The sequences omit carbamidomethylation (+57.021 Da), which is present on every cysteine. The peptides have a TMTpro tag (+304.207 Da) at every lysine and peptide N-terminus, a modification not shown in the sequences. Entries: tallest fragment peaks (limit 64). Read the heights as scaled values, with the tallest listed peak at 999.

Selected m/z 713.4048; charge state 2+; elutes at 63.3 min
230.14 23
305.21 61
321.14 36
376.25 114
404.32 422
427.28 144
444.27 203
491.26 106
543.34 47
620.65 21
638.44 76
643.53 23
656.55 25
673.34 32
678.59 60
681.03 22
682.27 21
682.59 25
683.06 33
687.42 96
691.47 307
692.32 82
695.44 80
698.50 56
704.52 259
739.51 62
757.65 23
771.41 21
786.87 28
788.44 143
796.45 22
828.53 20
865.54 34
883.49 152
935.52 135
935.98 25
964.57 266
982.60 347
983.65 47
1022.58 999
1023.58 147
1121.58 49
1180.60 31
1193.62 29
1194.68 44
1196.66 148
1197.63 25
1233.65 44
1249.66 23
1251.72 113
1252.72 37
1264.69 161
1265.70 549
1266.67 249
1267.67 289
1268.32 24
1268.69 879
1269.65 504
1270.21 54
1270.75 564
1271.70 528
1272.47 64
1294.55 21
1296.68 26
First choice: VSFTGSVPTAR
Assignment confidence: high
Could also be: none
Mods: only the fixed ones; Calculated monoisotopic mass: 1424.7948 Da; Precursor error: +0.2 ppm; Share of listed intensity explained: 44%; Precursor neutral mass: 1424.795 Da; Order not fixed by the main ion series: P8-T9
Annotation:
230.14 23 ?
305.21 61 ?
321.14 36 ?
376.25 114 a1
404.32 422 b1
427.28 144 y4-NH3
444.27 203 y4
491.26 106 b2
543.34 47 y5
620.65 21 ?
638.44 76 b3
643.53 23 ?
656.55 25 ?
673.34 32 ?
678.59 60 ?
681.03 22 ?
682.27 21 ?
682.59 25 ?
683.06 33 ?
687.42 96 y7
691.47 307 ?
692.32 82 ?
695.44 80 ?
698.50 56 ?
704.52 259 precursor-H2O^2
739.51 62 b4
757.65 23 ?
771.41 21 y8-NH3
786.87 28 ?
788.44 143 y8
796.45 22 b5
828.53 20 ?
865.54 34 b6-H2O
883.49 152 b6
935.52 135 y9
935.98 25 ?
964.57 266 b7-H2O
982.60 347 b7
983.65 47 b7+i
1022.58 999 y10
1023.58 147 y10+i
1121.58 49 ?
1180.60 31 b9
1193.62 29 ?
1194.68 44 ?
1196.66 148 ?
1197.63 25 ?
1233.65 44 b10-H2O
1249.66 23 ?
1251.72 113 b10
1252.72 37 b10+i
1264.69 161 ?
1265.70 549 ?
1266.67 249 ?
1267.67 289 ?
1268.32 24 ?
1268.69 879 ?
1269.65 504 ?
1270.21 54 ?
1270.75 564 ?
1271.70 528 ?
1272.47 64 ?
1294.55 21 ?
1296.68 26 ?

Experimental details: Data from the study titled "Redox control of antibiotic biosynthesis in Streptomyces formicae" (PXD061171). The sample comes from Streptomyces formicae. The sample: material: whole-cell biomass; medium: SFM agar; time: 5 days growth. Protease used: trypsin. Mass spectrometer Orbitrap Eclipse, fragmentation CID. Fragment m/z values are accurate only to about 0.5.